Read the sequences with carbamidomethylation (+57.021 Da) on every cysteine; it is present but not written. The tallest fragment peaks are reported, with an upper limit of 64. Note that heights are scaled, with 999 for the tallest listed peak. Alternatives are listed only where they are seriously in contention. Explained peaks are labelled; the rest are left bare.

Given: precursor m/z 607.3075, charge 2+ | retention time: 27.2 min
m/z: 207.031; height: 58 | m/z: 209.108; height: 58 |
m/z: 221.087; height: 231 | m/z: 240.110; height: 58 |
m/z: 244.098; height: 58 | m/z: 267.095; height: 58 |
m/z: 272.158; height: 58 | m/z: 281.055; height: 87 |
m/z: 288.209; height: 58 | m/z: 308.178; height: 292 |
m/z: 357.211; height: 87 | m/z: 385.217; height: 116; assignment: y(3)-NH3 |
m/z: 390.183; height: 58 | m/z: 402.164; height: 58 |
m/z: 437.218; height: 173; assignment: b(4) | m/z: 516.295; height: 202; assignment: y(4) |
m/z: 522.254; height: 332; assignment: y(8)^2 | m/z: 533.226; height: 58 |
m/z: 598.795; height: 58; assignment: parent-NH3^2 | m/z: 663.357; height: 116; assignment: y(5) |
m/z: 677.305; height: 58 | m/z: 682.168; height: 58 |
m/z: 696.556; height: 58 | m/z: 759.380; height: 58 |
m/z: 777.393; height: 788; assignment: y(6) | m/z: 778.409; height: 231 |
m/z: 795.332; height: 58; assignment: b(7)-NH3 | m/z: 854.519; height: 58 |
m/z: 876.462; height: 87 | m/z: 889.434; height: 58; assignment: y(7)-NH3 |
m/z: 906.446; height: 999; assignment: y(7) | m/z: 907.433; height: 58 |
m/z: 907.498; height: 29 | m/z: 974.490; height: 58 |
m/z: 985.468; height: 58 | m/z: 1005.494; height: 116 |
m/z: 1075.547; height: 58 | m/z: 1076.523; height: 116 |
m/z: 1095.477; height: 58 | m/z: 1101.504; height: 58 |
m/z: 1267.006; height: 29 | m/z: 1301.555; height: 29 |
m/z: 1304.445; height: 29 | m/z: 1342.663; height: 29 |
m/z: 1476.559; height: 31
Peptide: LGHENFNQVR
Est. probability: 0.99
Theoretical neutral mass: 1212.6000 Da; Explained intensity: 52%; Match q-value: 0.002; Protein's organism: Oncorhynchus mykiss; Measured neutral mass: 1212.600 Da

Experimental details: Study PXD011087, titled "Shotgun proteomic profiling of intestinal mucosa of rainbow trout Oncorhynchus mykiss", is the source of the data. Material from Oncorhynchus mykiss was analysed. Recorded for this sample: material: posterior intestinal mucosa; treatment: Yersinia ruckeri biotype 1 (CSF007-82) bath exposure; time: 3 days post exposure; extract: FASP tryptic digest. Digest: trypsin. MS used: TripleTOF 5600.